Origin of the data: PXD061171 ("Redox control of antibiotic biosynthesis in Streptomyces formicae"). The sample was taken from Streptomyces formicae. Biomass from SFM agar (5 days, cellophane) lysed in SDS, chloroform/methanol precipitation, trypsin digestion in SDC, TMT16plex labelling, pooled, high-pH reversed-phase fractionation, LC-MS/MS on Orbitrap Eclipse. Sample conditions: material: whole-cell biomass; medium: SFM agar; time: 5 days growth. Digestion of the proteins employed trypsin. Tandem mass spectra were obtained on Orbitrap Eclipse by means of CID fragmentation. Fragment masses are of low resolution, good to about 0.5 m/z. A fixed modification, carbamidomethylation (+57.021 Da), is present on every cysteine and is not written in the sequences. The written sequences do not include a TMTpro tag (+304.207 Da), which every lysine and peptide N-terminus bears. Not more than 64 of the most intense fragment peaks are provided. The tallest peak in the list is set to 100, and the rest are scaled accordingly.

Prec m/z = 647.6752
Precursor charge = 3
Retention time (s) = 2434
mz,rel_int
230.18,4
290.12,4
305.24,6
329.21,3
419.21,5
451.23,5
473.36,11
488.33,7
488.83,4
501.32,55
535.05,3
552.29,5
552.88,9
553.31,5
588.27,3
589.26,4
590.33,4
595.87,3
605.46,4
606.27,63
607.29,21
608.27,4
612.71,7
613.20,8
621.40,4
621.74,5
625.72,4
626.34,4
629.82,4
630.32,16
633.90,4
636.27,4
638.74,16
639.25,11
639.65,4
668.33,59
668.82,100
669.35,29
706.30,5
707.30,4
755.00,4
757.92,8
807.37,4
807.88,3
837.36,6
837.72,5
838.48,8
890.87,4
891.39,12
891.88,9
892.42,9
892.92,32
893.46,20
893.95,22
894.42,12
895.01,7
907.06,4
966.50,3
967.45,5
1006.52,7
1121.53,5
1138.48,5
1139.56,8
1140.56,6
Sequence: EGDVGGREPSPQVGPR
Estimated confidence: probable
Lower-ranked matches: nothing close
Modified residues: only the fixed ones | Chemical formula: C75[13C]7H134N24[15N]2O28 | Theoretical neutral mass: 1940.0036 Da | Mass error: +0.1 ppm | Backbone bonds with an ion: 4 of 15 | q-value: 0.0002 | Protein: Lipoprotein (KY5_3873c, A0A291QB07)
Fragment matches:
- 668.82: y13(2+)
- 606.27: b3
- 607.29: b3+i
- 473.36: b2-H2O
- 552.88: b8(2+) or y10-H2O(2+)
- 837.36: y8
- 419.21: y8(2+)
- 588.27: b3-H2O
- 966.50: y9
- 329.21: y3